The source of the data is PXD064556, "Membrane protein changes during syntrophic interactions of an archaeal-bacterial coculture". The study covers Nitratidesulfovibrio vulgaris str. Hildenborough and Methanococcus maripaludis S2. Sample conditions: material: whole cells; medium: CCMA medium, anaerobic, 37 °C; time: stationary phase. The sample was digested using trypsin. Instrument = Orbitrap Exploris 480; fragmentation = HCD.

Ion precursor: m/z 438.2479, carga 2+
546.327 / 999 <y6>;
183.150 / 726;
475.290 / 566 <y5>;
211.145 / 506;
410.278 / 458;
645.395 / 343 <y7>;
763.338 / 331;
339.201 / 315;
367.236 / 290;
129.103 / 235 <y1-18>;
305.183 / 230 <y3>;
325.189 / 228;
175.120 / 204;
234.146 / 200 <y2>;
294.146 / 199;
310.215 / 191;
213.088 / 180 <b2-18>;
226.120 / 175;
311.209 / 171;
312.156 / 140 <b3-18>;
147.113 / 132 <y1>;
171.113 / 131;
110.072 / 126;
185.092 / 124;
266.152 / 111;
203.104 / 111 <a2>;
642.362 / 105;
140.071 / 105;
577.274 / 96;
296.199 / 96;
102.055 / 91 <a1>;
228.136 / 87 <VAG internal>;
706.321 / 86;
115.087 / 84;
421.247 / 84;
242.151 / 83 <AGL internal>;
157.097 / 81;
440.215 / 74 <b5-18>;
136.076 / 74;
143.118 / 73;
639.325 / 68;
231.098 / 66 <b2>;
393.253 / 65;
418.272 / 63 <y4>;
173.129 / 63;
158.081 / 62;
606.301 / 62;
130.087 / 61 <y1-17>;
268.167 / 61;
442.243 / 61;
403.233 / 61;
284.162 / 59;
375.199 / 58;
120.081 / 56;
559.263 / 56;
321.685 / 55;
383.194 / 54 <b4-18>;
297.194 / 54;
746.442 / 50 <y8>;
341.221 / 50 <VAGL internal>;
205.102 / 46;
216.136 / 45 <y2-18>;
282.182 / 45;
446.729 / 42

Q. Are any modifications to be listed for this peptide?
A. No, nothing to report.

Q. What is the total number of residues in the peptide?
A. The peptide has 9 residues.

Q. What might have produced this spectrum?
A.
1) ETVAGLASK, very strong, 99%